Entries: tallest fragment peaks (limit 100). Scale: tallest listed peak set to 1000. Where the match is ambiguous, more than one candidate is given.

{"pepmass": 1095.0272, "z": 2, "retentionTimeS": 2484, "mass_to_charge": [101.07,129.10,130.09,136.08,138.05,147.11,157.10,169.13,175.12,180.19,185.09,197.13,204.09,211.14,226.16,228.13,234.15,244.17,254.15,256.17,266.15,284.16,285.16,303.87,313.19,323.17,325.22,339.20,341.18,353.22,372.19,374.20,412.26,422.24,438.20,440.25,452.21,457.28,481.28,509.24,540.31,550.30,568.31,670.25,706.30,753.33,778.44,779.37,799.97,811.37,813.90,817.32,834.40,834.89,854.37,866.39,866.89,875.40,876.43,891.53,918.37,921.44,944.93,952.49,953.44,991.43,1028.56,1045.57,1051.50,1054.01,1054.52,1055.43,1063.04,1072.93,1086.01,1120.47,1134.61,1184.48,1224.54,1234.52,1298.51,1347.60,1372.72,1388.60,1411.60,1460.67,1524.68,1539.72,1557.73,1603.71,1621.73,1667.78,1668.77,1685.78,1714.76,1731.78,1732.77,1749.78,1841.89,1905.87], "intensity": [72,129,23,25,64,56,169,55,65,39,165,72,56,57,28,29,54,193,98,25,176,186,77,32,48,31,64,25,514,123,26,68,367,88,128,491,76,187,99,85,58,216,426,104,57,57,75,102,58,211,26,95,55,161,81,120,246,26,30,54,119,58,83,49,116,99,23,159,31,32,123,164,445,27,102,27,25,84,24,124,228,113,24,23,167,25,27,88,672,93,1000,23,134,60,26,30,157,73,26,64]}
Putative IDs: no confident match
Measured neutral mass: 2188.040 Da

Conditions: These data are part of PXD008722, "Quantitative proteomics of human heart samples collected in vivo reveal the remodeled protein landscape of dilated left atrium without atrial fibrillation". The sample material stems from Homo sapiens. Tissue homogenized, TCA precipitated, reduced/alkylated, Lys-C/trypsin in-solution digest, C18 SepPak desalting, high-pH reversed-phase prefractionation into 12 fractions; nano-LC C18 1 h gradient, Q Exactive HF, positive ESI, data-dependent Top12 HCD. Sample conditions: material: right atrium biopsy; clinical group: mitral valve regurgitation; fraction: 7. The digest was prepared with trypsin. The experiment used HCD for fragmentation.